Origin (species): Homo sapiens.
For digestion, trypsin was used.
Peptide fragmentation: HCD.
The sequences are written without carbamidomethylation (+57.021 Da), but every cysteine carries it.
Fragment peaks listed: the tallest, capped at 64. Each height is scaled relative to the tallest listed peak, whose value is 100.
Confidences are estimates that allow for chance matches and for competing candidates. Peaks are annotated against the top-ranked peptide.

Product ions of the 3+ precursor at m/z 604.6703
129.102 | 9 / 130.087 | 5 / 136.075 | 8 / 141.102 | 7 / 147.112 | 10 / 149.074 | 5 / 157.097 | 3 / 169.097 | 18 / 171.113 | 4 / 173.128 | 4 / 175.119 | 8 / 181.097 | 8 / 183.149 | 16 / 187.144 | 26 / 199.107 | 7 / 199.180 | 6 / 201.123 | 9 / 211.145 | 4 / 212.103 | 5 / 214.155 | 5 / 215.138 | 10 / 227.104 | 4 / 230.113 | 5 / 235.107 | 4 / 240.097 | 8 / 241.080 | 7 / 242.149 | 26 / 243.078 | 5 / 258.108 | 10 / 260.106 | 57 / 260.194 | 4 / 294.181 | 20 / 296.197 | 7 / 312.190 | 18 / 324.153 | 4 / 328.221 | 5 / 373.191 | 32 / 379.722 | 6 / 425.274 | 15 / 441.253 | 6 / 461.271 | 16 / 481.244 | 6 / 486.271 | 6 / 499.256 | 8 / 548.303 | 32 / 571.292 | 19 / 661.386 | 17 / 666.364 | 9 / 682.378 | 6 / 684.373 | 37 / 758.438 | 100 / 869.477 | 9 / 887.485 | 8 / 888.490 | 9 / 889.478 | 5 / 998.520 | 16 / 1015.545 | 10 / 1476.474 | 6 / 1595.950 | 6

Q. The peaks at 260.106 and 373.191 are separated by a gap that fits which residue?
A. The gap equals 113.085 and corresponds to leucine or isoleucine (L/I), which has a residue mass of 113.084.

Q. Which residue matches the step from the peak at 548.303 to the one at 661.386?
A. Delta = 113.083; match: leucine or isoleucine (L/I) (residue mass 113.084).

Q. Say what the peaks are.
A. y_1 +K at 147.11; y_2 +L at 260.19; y_4 +NS at 461.27; y_5 +S at 548.30; y_6 +L at 661.39; y_7 +P at 758.44; y_7(2+) at 379.72; y_8 +E at 887.49; y_9 +Q at 1015.55; b_2 +MQ at 260.11; b_3 +I at 373.19; b_5 +PT at 571.29; b_6 +L at 684.37; y_1-H2O at 129.10; y_1-NH3 at 130.09; y_8-H2O at 869.48; y_9-NH3 at 998.52; b_2-NH3 at 243.08; b_6-H2O at 666.36; internal-PT-CO at 171.11; internal-LS-CO at 173.13; internal-PT-H2O at 181.10; internal-IP-CO at 183.15; internal-TL-CO at 187.14; internal-PT at 199.11; internal-LS at 201.12; internal-IP at 211.15; internal-QI-CO at 214.16; internal-TL at 215.14; internal-EP at 227.10; internal-QE-CO at 230.11; internal-QE-H2O at 240.10; internal-QI at 242.15; internal-QE at 258.11; internal-IPT-H2O at 294.18; internal-IPT at 312.19; internal-TLL at 328.22; internal-IPTL at 425.27; internal-PTLLQE at 682.38

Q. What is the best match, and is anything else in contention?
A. MQIPTLLQEPLSNSLK
Confidence: 99%

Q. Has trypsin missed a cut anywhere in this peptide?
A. No, none.

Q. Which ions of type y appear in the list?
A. y1, y2, y4, y5, y6, y7, y8 and y9.

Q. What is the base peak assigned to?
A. m/z 758.438 is assigned as y_7, that is, the last 7 residues (PLSNSLK), charge 1+.